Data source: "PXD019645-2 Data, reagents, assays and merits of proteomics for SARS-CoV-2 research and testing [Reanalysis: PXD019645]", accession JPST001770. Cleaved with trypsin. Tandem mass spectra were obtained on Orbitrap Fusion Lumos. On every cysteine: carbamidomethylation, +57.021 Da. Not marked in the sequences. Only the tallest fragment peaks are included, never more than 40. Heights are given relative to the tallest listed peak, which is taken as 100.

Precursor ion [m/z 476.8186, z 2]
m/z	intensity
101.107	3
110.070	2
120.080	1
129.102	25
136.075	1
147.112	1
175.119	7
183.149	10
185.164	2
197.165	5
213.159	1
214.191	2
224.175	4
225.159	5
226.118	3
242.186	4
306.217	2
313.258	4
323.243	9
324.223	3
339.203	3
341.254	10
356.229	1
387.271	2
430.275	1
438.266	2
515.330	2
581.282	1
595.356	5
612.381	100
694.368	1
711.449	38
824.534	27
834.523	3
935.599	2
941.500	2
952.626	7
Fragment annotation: 612.38 y5; 711.45 y6; 824.53 y7; 341.25 b3; 323.24 b3-H2O; 952.63 parent; 175.12 y1; 595.36 y5-NH3; 225.16 b2-NH3; 242.19 b2; 224.18 b2-H2O; 313.26 a3; 339.20 internal-PQL; 101.11 a1; 226.12 internal-PQ; 515.33 y4; 185.16 internal-LV-CO; 214.19 a2; 387.27 y3; 356.23 y6(2+); 213.16 internal-LV
Proposed peptide: KLVPQLVR [high, 99%]
Formula: C44H81N13O10 | Calculated mass: 951.6229 Da | Precursor error: -0.3 ppm | Explained intensity: 79% | Order not shown by the fragments: L6-V7